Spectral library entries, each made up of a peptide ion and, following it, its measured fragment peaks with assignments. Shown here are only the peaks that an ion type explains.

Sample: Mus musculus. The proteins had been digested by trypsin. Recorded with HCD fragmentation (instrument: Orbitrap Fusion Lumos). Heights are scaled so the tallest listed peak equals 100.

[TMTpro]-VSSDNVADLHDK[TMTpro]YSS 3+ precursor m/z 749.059
110.0713	49 "imm(H)"
251.1507	14 "internal LH"
253.0933	19 "internal HD"
305.2145	38 "intact tag"
366.1766	10 "internal DLH"
376.2878	13 "a1"
404.2829	53 "b1"
491.3149	21 "b2"
520.7704	29 "y6^2+"
548.3358	10 "internal DK[TMTpro]"
577.3109	12 "y7^2+"
578.3505	10 "b3"
693.3743	57 "b4"
729.3646	17 "b11^2+"
729.8661	19 "b11^2+ isotope"
788.4487	33 "y4"
807.4173	100 "b5"
878.4939	10 "a6"
903.4749	47 "y5"
906.4857	28 "b6"
977.5248	14 "b7"
1040.5352	36 "y6"
1092.5496	79 "b8"
1205.6355	20 "b9"
Probability correct: 0.99

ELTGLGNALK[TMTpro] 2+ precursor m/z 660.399
159.0767	8 "internal TG"
215.1392	22 "a2"
243.1094	6 "internal GNA"
243.1340	12 "b2"
272.1594	9 "internal LTG"
305.2147	14 "intact tag"
326.1713	9 "b3-H2O"
383.1927	25 "b4-H2O"
401.2031	9 "b4"
451.3205	100 "y1"
564.4048	72 "y2"
635.4424	36 "y3"
749.4865	18 "y4"
789.4803	10 "y5-NH3"
806.5067	67 "y5"
919.5936	8 "y6"
976.6132	8 "y7"
Probability correct: 0.99

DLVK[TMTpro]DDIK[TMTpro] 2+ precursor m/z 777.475
201.1236	14 "a2"
229.1181	13 "b2"
305.2144	60 "intact tag"
451.3199	86 "y1"
564.4055	80 "y2"
613.8860	23 "y5^2+"
663.4180	21 "y6^2+"
679.4323	62 "y3"
719.9614	35 "y7^2+"
760.4855	24 "b4"
794.4579	31 "y4"
875.5178	74 "b5"
990.5441	100 "b6"
1075.6322	17 "a7"
1103.6234	26 "b7"
Probability correct: 0.99

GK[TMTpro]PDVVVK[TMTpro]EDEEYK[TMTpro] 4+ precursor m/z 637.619
305.2148	35 "intact tag"
312.1558	37 "internal PDV"
401.2436	17 "b5^2+"
411.2244	15 "internal PDVV"
450.7777	8 "b6^2+"
451.3204	49 "y1"
490.3316	100 "b2"
614.3843	33 "y2"
677.3799	9 "internal K[TMTpro]ED"
702.4116	15 "b4"
743.4280	14 "y3"
774.9253	25 "y7^2+"
776.4479	10 "internal VK[TMTpro]ED"
824.4592	24 "y8^2+"
872.4695	14 "y4"
873.9933	15 "y9^2+"
Probability correct: 0.99

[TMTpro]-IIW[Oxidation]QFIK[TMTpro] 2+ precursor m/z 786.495
120.0809	30 "imm(F)"
305.2148	58 "intact tag"
390.3040	49 "a1"
418.2989	96 "b1"
451.3210	100 "y1"
531.3829	49 "b2"
564.4048	33 "y2"
711.4756	21 "y3"
733.4586	34 "b3"
839.5320	13 "y4"
861.5176	36 "b4"
1008.5822	40 "b5"
1041.6066	22 "y5"
1121.6705	15 "b6"
1154.6938	25 "y6"
Probability correct: 0.90